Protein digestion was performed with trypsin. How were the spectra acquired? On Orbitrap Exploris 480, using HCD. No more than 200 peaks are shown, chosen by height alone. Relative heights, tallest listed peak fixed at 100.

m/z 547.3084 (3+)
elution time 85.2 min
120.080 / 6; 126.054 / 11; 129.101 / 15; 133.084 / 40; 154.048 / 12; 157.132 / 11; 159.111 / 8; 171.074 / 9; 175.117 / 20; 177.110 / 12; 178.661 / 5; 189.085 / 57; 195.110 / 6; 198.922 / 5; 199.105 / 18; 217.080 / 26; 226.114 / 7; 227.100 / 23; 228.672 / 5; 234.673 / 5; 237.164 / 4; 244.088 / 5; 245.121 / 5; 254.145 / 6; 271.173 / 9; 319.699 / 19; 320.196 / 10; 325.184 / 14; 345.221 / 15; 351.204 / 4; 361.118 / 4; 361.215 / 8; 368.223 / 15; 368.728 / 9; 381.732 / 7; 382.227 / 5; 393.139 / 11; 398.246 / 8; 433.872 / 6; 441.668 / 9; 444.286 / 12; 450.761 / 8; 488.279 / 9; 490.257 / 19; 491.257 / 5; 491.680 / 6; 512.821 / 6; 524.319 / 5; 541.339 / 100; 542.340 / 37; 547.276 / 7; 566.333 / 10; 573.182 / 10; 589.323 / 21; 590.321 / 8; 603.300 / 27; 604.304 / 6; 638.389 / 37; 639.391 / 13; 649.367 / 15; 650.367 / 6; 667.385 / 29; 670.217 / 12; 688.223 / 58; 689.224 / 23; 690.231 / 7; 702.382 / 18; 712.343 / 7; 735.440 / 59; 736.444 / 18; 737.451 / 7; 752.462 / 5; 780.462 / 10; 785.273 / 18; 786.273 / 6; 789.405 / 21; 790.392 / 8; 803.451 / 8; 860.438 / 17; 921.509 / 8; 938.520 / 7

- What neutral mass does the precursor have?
  The calculation (m/z − 1.00728) × 3 returns 1638.903 Da.

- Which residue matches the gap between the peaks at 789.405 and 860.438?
  The difference is 71.033, which corresponds to alanine (A), residue mass 71.037.

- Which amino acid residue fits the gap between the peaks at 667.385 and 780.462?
  For a gap of 113.077, the match is leucine or isoleucine (L/I), with residue mass 113.084.

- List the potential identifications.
  1) RQIPATLASVDALER, 99%

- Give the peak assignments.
  - 175.117: y_1
- 488.279: y_4
- 603.300: y_5
- 702.382: y_6
- 789.405: y_7
- 860.438: y_8
- 398.246: b_3
- 566.333: b_5
- 667.385: b_6
- 780.462: b_7
- 938.520: b_9
- 649.367: b_6-18
- 325.184: b_6-18^2+
- 381.732: b_7-18^2+
- 382.227: b_7-17^2+
- 921.509: b_9-17
- 639.391: a_6
- 604.304: y_5 13C
- 650.367: b_6-18 13C

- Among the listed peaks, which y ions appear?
  y1, y4, y5, y6, y7 and y8.